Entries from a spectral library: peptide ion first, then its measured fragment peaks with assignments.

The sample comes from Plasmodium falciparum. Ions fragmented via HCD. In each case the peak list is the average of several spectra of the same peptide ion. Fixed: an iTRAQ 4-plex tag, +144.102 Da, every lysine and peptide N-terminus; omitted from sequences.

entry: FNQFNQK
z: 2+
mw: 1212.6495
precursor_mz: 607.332
MZ: [145.109,148.903,216.146,221.084,228.182,246.193,264.182,291.215,292.178,348.236,373.220,378.248,398.252,401.263,402.246,406.221,419.273,423.247,429.258,479.295,498.279,499.266,506.284,516.290,527.369,533.316,535.281,544.284,544.358,574.803,575.304,575.802,576.355,584.330,584.816,585.361,589.812,590.304,597.819,598.325,598.818,626.363,653.352,663.355,680.385,681.345,690.365,754.457,778.375,790.437,791.419,795.390,808.445,812.418,855.507,887.445,893.409,905.458,922.487,924.424,933.455,941.462,1052.527,1069.553]
RelativeIntensity: [294,37,37,35,42,54,35,618,59,39,36,79,45,200,432,101,94,222,33,96,60,39,194,158,64,654,110,45,38,34,36,417,38,39,116,811,49,69,66,178,1000,133,127,67,621,130,49,35,74,50,177,152,155,36,49,46,64,130,509,50,59,41,113,394]
assignment: ["whole tag",null,null,null,null,null,"a1","y1","b1",null,null,null,null,"y2-H2O","y2-NH3","b2","y2",null,null,null,null,null,"a3","y3-NH3",null,"y3",null,null,null,null,null,null,null,null,null,null,null,null,null,"precursor-H2O++","precursor-NH3++",null,"a4",null,"y4","b4",null,null,null,null,"y5-NH3","b5","y5",null,null,null,null,null,"y6",null,null,null,null,null]
Est. probability: 99%